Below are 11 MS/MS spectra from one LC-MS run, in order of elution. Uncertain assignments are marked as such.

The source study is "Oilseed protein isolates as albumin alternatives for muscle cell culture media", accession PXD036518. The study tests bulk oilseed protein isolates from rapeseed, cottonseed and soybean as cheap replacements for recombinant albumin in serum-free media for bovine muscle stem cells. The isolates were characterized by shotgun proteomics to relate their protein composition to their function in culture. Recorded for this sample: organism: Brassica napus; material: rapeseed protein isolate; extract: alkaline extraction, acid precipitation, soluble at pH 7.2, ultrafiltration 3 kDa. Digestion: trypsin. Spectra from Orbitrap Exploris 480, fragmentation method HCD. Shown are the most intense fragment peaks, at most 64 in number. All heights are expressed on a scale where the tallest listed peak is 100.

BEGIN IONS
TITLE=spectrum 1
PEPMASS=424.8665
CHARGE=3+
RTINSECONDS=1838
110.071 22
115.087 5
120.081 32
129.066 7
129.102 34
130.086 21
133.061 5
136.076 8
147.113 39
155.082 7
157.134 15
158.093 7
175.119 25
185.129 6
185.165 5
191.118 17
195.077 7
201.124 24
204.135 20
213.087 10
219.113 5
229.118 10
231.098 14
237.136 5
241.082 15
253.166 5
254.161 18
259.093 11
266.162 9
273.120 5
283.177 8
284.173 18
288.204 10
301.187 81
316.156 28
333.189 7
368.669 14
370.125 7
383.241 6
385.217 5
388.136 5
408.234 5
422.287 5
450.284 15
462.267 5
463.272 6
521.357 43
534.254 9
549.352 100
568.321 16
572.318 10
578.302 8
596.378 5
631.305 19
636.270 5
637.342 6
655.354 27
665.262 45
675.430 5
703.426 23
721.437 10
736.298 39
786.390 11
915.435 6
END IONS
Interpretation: VEEEMSGQVHK (prob. 0.99)
Theoretical neutral mass: 1271.5816 Da | Mass error: -3.1 ppm | Bonds covered: 8 of 10 | Termini: one end was not made by the enzyme | Residues whose order the peaks leave open: V1-E2, G7-Q8
Ions assigned: [(147.113, "y(1)"), (129.102, "y(1)-H2O"), (655.354, "y(6)"), (201.124, "a(2)"), (110.071, "H immonium"), (130.086, "y(1)-NH3"), (284.173, "y(2)"), (568.321, "y(5)"), (786.390, "y(7)"), (229.118, "b(2)"), (266.162, "y(2)-H2O"), (370.125, "int EEE-H2O"), (637.342, "y(6)-H2O"), (915.435, "y(8)"), (383.241, "y(3)"), (273.120, "int SGQ"), (388.136, "int EEE")]

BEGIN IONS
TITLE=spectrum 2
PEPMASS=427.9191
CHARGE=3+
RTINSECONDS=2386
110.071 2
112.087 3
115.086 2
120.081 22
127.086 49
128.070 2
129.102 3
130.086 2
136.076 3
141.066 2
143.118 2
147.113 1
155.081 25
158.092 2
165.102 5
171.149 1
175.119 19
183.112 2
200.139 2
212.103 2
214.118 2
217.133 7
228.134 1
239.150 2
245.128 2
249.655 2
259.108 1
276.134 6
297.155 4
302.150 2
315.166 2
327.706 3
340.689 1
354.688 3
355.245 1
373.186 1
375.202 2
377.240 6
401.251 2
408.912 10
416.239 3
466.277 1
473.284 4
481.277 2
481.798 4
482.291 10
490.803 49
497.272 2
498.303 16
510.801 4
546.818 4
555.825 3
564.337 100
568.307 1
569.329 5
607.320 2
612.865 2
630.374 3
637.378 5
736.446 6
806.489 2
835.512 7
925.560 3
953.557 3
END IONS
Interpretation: GPFQVVRPP[Oxidation]LR (prob. 0.70) / something unlisted (prob. 0.30)
Ions assigned: [(564.337, "y(9)++"), (490.803, "y(8)++"), (127.086, "a(2)"), (155.081, "b(2)"), (120.081, "F immonium"), (175.119, "y(1)"), (498.303, "y(4)"), (482.291, "y(8)-NH3++"), (408.912, "y(10)+++"), (217.133, "int PF-CO"), (835.512, "y(7)-NH3"), (377.240, "y(6)++"), (736.446, "y(6)-NH3"), (276.134, "int FQ"), (637.378, "y(5)-NH3"), (555.825, "y(9)-NH3++"), (327.706, "y(5)++"), (112.087, "R-NH3 immonium"), (302.150, "b(3)"), (612.865, "y(10)++"), (481.277, "y(4)-NH3"), (245.128, "int PF"), (200.139, "int QV-CO"), (375.202, "int FQV"), (158.092, "y(1)-NH3"), (401.251, "y(3)"), (249.655, "y(4)++"), (355.245, "int VVR"), (466.277, "int VRPP[Oxidation]"), (373.186, "int PFQ"), (228.134, "int QV")]

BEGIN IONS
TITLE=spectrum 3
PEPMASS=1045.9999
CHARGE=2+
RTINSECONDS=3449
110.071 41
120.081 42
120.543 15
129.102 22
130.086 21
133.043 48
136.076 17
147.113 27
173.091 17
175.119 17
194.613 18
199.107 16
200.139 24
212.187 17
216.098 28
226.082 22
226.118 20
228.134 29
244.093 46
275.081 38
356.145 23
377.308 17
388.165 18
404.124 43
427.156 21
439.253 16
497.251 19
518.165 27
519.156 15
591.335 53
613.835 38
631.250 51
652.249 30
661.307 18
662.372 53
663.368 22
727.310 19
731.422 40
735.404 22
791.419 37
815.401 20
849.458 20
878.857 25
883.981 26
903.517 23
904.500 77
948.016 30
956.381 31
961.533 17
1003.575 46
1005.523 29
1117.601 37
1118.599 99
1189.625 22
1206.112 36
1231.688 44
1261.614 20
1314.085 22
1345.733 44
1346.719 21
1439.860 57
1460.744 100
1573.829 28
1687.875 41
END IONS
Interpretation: NEC[Carbamidomethyl]NLDNLDVLQ[Deamidated]ATETIK (prob. 0.99)
Theoretical neutral mass: 2089.9838 Da | Mass error: +0.7 ppm | Bonds covered: 13 of 17 | Residues whose order the peaks leave open: N1-E2, T14-I17
Ions assigned: [(1460.744, "y(13)"), (1118.599, "y(10)"), (904.500, "y(8)"), (662.372, "y(6)"), (591.335, "y(5)"), (631.250, "b(5)"), (133.043, "C(cam) immonium"), (1003.575, "y(9)"), (244.093, "b(2)"), (1231.688, "y(11)"), (1345.733, "y(12)"), (404.124, "b(3)"), (1687.875, "y(15)"), (275.081, "int C[Carbamidomethyl]N"), (791.419, "y(7)"), (956.381, "b(8)-NH3"), (228.134, "int NL"), (216.098, "a(2)"), (1573.829, "y(14)"), (147.113, "y(1)"), (518.165, "b(4)"), (200.139, "int NL-CO"), (226.082, "b(2)-H2O"), (129.102, "y(1)-H2O"), (130.086, "y(1)-NH3"), (388.165, "int C[Carbamidomethyl]NL"), (173.091, "int AT")]

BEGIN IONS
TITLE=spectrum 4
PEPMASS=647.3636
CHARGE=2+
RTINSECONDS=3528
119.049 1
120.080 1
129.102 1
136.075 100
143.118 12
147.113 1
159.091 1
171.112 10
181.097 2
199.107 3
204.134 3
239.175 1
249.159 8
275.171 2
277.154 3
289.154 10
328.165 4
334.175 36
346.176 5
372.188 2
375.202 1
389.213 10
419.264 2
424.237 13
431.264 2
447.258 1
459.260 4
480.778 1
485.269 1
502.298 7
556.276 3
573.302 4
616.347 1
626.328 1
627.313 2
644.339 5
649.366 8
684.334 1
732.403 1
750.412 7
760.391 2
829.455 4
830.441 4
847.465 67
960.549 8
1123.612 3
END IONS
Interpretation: GLYLPTFLNAGK (prob. 0.99)
Theoretical neutral mass: 1292.7129 Da | Mass error: -0.2 ppm | Bonds covered: 10 of 11 | Termini: one end was not made by the enzyme | Residues whose order the peaks leave open: G1-L2
Ions assigned: [(136.075, "Y immonium"), (847.465, "y(8)"), (334.175, "b(3)"), (424.237, "y(8)++"), (143.118, "a(2)"), (389.213, "y(4)"), (171.112, "b(2)"), (249.159, "int LY-CO"), (649.366, "y(6)"), (960.549, "y(9)"), (750.412, "y(7)"), (502.298, "y(5)"), (644.339, "int PTFLNA"), (346.176, "int PTF"), (830.441, "y(8)-NH3"), (328.165, "int PTF-H2O"), (573.302, "int PTFLN"), (829.455, "y(8)-H2O"), (459.260, "int LPTF"), (199.107, "int PT"), (1123.612, "y(10)"), (204.134, "y(2)"), (277.154, "int LY"), (275.171, "y(3)"), (419.264, "a(4)"), (181.097, "int PT-H2O"), (372.188, "y(4)-NH3"), (120.080, "F immonium"), (129.102, "y(1)-H2O"), (375.202, "int FLN"), (147.113, "y(1)"), (485.269, "y(5)-NH3"), (447.258, "b(4)"), (480.778, "y(9)++"), (732.403, "y(7)-H2O")]

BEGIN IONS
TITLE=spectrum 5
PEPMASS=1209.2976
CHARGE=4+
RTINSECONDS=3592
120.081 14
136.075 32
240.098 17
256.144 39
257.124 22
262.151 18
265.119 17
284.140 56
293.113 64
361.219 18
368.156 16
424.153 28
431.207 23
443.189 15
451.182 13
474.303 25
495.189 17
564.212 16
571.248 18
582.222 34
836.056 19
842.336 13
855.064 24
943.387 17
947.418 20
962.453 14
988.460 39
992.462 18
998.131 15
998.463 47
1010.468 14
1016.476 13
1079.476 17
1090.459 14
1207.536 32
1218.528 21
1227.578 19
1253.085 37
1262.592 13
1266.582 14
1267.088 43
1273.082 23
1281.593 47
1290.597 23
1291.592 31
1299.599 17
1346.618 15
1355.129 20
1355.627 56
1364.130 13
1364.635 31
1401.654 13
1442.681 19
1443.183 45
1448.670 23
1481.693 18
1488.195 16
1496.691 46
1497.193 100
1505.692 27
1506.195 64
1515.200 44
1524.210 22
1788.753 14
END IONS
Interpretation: unassigned

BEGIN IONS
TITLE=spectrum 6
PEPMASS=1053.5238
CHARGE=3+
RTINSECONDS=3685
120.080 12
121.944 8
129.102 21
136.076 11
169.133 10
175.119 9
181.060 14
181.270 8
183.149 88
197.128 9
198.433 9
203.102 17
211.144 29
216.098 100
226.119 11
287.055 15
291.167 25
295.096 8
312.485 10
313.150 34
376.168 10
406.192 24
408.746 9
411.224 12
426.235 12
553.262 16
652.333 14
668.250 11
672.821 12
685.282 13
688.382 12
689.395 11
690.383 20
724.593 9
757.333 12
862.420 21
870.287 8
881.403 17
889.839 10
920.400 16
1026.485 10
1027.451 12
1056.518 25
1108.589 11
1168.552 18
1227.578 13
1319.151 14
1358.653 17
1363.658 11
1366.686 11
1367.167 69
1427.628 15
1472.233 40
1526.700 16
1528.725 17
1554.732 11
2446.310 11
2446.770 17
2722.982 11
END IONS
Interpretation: SQPIPTENNEPVKVVVAESLDEMVFN[Deamidated]SGK (prob. 0.90)
Theoretical neutral mass: 3157.5489 Da | Mass error: +0.2 ppm | Bonds covered: 10 of 28 | Residues whose order the peaks leave open: S1-Q2, P5-V15, A17-L20, D21-M23, S27-K29
Ions assigned: [(216.098, "b(2)"), (1367.167, "y(25)++"), (1472.233, "y(27)++"), (313.150, "b(3)"), (291.167, "y(3)"), (406.192, "y(4)"), (129.102, "y(1)-H2O"), (1358.653, "y(25)-NH3++"), (1526.700, "y(14)"), (553.262, "y(5)"), (1427.628, "y(13)"), (652.333, "y(6)"), (685.282, "int PTENNE"), (1027.451, "y(9)"), (426.235, "b(4)"), (120.080, "F immonium")]

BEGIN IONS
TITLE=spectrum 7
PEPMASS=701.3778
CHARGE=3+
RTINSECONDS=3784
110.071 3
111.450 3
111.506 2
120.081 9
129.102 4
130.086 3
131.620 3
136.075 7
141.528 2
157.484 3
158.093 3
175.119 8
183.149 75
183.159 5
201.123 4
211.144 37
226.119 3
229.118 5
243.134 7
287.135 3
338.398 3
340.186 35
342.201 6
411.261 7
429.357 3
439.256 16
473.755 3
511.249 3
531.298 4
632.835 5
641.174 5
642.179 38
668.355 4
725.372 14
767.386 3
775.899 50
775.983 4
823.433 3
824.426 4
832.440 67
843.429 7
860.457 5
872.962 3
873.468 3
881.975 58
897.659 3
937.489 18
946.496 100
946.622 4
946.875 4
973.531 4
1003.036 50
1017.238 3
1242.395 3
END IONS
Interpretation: PLEVLTNAYQISLEEARR (prob. 0.99)
Theoretical neutral mass: 2101.1168 Da | Mass error: -2.5 ppm | Bonds covered: 11 of 17 | Termini: one end was not made by the enzyme | Residues whose order the peaks leave open: Y9-I11, S12-E14, E15-R17
Ions assigned: [(946.496, "y(16)++"), (183.149, "a(2)"), (832.440, "y(14)++"), (881.975, "y(15)++"), (775.899, "y(13)++"), (1003.036, "y(17)++"), (211.144, "b(2)"), (340.186, "b(3)"), (937.489, "y(16)-H2O++"), (439.256, "b(4)"), (725.372, "y(12)++"), (175.119, "y(1)"), (243.134, "int LE"), (843.429, "y(7)-NH3"), (136.075, "Y immonium"), (411.261, "a(4)"), (342.201, "int LEV"), (229.118, "int EV"), (632.835, "y(10)++"), (860.457, "y(7)"), (668.355, "y(11)++"), (531.298, "y(4)"), (201.123, "int IS"), (767.386, "y(13)-NH3++"), (873.468, "y(15)-NH3++"), (287.135, "int TNA"), (823.433, "y(14)-H2O++"), (872.962, "y(15)-H2O++"), (158.093, "y(1)-NH3")]

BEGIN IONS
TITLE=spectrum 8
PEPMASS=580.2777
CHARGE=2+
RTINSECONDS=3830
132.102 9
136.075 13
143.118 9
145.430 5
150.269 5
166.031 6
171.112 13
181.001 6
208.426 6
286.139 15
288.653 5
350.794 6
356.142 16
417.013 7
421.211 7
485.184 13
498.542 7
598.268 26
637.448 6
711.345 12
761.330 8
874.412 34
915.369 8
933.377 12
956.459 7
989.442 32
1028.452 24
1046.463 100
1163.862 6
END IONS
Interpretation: LGDYLIESDL with a sodium ion in place of a proton (+21.982 Da); the site is not settled (prob. 0.90)
Ions assigned: [(1046.463, "y(9)"), (874.412, "y(7)"), (989.442, "y(8)"), (598.268, "y(5)"), (1028.452, "b(9)"), (356.142, "y(3)"), (286.139, "b(3)"), (136.075, "Y immonium"), (171.112, "b(2)"), (485.184, "y(4)"), (143.118, "a(2)"), (132.102, "y(1)")]

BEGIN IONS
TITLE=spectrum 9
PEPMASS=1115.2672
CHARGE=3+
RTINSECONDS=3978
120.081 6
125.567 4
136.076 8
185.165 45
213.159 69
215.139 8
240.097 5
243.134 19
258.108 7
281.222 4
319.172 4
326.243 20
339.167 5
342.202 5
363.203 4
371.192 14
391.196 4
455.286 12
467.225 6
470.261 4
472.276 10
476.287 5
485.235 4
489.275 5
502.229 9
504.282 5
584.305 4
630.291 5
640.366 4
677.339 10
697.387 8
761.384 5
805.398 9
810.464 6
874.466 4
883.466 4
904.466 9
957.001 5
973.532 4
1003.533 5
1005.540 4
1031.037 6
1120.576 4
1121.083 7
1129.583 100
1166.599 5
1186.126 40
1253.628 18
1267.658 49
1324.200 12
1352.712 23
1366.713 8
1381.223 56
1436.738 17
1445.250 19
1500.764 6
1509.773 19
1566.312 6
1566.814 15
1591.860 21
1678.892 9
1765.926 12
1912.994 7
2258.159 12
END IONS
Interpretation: VIIEQGGLYLPTFFSSPKISYVVQGMGISGR (prob. 0.55) / LVIEQGGLYLPTFFSSPKISYVVQGMGISGR (prob. 0.35)
Ions assigned for the leading candidate: [(1129.583, "y(21)++"), (213.159, "b(2)"), (1381.223, "y(26)++"), (1267.658, "y(23)++"), (185.165, "a(2)"), (1186.126, "y(22)++"), (1352.712, "y(25)++"), (1591.860, "y(15)"), (326.243, "b(3)"), (1509.773, "y(28)++"), (243.134, "int IE"), (1445.250, "y(27)++"), (1253.628, "y(12)"), (1436.738, "y(27)-NH3++"), (1566.814, "y(29)++ 13C"), (371.192, "int IEQ"), (455.286, "b(4)"), (1324.200, "y(24)++"), (2258.159, "y(21)"), (1765.926, "y(17)"), (677.339, "y(7)"), (904.466, "y(9)"), (1678.892, "y(16)"), (805.398, "y(8)"), (1366.713, "y(13)"), (215.139, "int IE-CO"), (136.076, "Y immonium"), (697.387, "b(7)"), (1912.994, "y(18)"), (1121.083, "y(21)-H2O++ 13C"), (258.108, "int EQ"), (120.081, "F immonium"), (1566.312, "y(29)++"), (810.464, "b(8)"), (1500.764, "y(28)-H2O++"), (489.275, "y(5)"), (957.001, "y(18)++"), (240.097, "int EQ-H2O"), (1003.533, "y(10)"), (1166.599, "y(11)"), (973.532, "b(9)"), (391.196, "int GGLY"), (1120.576, "y(21)-H2O++"), (319.172, "y(3)"), (874.466, "y(17)-H2O++"), (640.366, "b(6)"), (883.466, "y(17)++")]

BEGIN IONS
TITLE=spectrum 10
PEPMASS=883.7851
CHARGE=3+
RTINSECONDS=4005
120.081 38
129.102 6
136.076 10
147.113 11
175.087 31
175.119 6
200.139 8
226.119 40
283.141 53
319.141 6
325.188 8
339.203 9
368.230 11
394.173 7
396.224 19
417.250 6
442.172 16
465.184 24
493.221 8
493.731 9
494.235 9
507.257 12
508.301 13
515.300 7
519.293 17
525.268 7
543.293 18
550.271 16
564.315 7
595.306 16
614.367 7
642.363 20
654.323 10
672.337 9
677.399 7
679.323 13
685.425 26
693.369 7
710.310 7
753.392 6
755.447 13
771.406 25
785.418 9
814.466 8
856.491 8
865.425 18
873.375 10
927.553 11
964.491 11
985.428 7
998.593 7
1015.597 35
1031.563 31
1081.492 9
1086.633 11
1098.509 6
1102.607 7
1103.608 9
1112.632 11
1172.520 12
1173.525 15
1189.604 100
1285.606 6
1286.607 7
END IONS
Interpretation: HATGDEVYLADLFLAPQIYGAINR picked at isotope +2 (prob. 0.80) / something unlisted (prob. 0.20)
Ions assigned: [(120.081, "F immonium"), (175.087, "b(4)-H2O++"), (1031.563, "y(9)"), (543.293, "y(10)-NH3++"), (1173.525, "b(11) 13C"), (1172.520, "b(11)"), (873.375, "b(8)"), (136.076, "Y immonium"), (494.235, "b(9)++ 13C"), (1103.608, "y(10) 13C"), (493.731, "b(9)++"), (339.203, "int PQI"), (693.369, "y(6)"), (1286.607, "b(12) 13C"), (1102.607, "y(10)"), (710.310, "b(7)"), (175.119, "y(1)"), (1285.606, "b(12)")]

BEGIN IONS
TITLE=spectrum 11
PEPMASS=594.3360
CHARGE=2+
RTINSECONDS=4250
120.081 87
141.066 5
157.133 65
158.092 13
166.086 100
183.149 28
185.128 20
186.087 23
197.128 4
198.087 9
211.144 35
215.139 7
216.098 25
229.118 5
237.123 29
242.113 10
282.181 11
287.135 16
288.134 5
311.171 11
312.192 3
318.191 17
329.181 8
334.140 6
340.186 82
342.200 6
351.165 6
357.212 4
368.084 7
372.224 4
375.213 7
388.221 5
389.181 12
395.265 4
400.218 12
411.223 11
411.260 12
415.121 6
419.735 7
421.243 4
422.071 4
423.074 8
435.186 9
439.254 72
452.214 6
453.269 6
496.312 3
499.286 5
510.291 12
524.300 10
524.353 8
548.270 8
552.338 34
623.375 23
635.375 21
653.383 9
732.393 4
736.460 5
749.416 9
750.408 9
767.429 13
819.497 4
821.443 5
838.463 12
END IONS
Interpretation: ALPLEVITNAF (prob. 0.50) / ALPLEVLTNAF (prob. 0.50)
Ions assigned for the leading candidate: [(166.086, "y(1)"), (120.081, "F immonium"), (340.186, "int PLE"), (439.254, "int PLEV"), (157.133, "a(2)"), (552.338, "int PLEVI"), (237.123, "y(2)"), (623.375, "b(6)"), (185.128, "b(2)"), (287.135, "int TNA"), (400.218, "int ITNA"), (282.181, "b(3)"), (311.171, "int ITN-H2O"), (653.383, "int PLEVIT"), (435.186, "y(4)-NH3"), (329.181, "int ITN"), (548.270, "y(5)-NH3"), (452.214, "y(4)"), (342.200, "int LEV"), (334.140, "y(3)-NH3"), (351.165, "y(3)"), (453.269, "int LPLE"), (736.460, "b(7)"), (395.265, "b(4)"), (819.497, "b(8)-H2O")]